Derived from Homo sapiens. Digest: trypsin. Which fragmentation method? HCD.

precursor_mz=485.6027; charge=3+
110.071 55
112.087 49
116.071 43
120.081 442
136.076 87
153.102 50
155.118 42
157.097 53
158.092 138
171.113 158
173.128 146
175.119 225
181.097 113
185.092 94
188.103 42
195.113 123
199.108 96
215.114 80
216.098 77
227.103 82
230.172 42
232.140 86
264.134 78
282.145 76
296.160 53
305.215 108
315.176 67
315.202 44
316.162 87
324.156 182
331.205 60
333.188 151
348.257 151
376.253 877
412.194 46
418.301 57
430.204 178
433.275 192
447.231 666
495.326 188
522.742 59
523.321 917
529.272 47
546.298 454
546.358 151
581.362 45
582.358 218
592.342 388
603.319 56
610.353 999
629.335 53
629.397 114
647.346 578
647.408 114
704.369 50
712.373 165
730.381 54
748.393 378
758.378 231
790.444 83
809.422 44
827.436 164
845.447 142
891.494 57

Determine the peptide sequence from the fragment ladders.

The precursor at m/z 485.6027 with charge 3+ has a neutral mass of 1453.786 Da.

In the y series, reading runs from the C-terminus and begins at water plus a proton (19.018):
y1 175.119: +156.101 = R
y2 232.140: +57.021 = G
y3 333.188: +101.048 = T
y4 447.231: +114.043 = N
y5 546.298: +99.067 = V
y6 647.346: +101.048 = T
y7 748.393: +101.047 = T
y8 845.447: +97.054 = P
Difference between MH+ and the last y ion: 609.35 = a gap, left open

From the N-terminus, the b series, with one proton (1.007) as its origin:
b1 376.253: +375.246 = A with the terminal +304.21
b2 523.321: +147.068 = F
b3 610.353: +87.032 = S

It matches (+304.21)-AFSPTTVNTGR, which is 1453.785 Da by calculation.

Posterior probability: 99%
Fragment annotation: 112.087 = Imm-R-NH3 | 120.081 = Imm-F | 157.097 = int. SP-CO | 158.092 = y1-NH3 | 171.113 = int. PT-CO | 175.119 = y1 | 181.097 = int. PT-H2O | 185.092 = int. SP | 188.103 = int. NT-CO | 199.108 = int. PT | 215.114 = y2-NH3 | 216.098 = int. NT | 232.140 = y2 | 305.215 = cleaved tag | 315.176 = y3-H2O | 316.162 = y3-NH3 | 333.188 = y3 | 348.257 = a1 | 376.253 = b1 | 430.204 = y4-NH3 | 447.231 = y4 | 495.326 = a2 | 523.321 = b2 | 529.272 = y5-NH3 | 546.298 = y5 | 582.358 = a3 | 592.342 = b3-H2O | 610.353 = b3 | 629.335 = y6-H2O | 647.346 = y6 | 730.381 = y7-H2O | 748.393 = y7 | 790.444 = b5-H2O | 827.436 = y8-H2O | 845.447 = y8 | 891.494 = b6-H2O